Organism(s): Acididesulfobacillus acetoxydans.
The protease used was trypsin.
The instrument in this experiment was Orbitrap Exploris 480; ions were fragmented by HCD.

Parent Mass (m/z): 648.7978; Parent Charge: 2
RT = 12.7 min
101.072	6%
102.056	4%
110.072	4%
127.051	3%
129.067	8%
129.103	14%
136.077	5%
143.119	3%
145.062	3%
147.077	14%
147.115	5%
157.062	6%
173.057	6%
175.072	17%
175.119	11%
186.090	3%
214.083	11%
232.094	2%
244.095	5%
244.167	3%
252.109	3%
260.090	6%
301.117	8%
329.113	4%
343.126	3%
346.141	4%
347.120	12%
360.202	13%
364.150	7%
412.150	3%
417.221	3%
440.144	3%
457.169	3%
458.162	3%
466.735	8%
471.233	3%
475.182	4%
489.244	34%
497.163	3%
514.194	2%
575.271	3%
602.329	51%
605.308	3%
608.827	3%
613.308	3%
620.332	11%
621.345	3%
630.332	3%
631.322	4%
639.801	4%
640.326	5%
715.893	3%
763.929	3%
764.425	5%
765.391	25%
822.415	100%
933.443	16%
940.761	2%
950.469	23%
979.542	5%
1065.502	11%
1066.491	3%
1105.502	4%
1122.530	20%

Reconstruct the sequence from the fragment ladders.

The 2+ precursor ion, m/z 648.7978, has neutral mass 1295.581 Da.

y-ion series, C-terminus onward, starting at 19.018 (water plus a proton):
y1 175.119: +156.101 = R
y3 360.202: +185.083 = a mass that would fit A + N, or G + Q
y4 489.244: +129.042 = E
y5 602.329: +113.085 = L/I
y6 765.391: +163.062 = Y
y7 822.415: +57.024 = G
y8 950.469: +128.054 = Q
y9 1065.502: +115.033 = D
y10 1122.530: +57.028 = G
Intact peptide (MH+) less the final y ion: 174.06 = a mass that would fit A + C, or S + S

b ions read from the N-terminal end; the starting point is a proton (1.007):
b2 175.072: +174.065 = a mass that would fit A + C, or S + S
b3 232.094: +57.022 = G
b4 347.120: +115.026 = D
b5 475.182: +128.062 = Q

From these steps alone: <174.065>GDQGYLE<185.083>R. Mass does not tell L from I, so L stands for either.

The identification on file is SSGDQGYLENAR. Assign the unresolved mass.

174.065 Da is SS, whose residues add up to 174.064.
185.083 Da is NA, whose residues add up to 185.080.
Its calculated mass is 1295.574 Da, and the precursor gives 1295.581.

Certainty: 99%
Marked peaks: 101.072 immonium Q, 102.056 immonium E, 127.051 SG-H2O internal, 136.077 immonium Y, 145.062 SG internal, 147.077 a2, 157.062 b2-H2O, 173.057 GD internal, 175.072 b2, 175.119 y1, 186.090 QG internal, 214.083 b3-H2O, 232.094 b3, 244.095 DQ internal, 260.090 SGD internal, 301.117 GDQ internal, 329.113 b4-H2O, 347.120 b4, 360.202 y3, 457.169 b5-H2O, 466.735 y8-H2O++, 471.233 y4-H2O, 475.182 b5, 489.244 y4, 514.194 b6-H2O, 602.329 y5, 639.801 precursor-H2O++, 765.391 y6, 822.415 y7, 933.443 y8-NH3, 950.469 y8, 1065.502 y9, 1105.502 y10-NH3, 1122.530 y10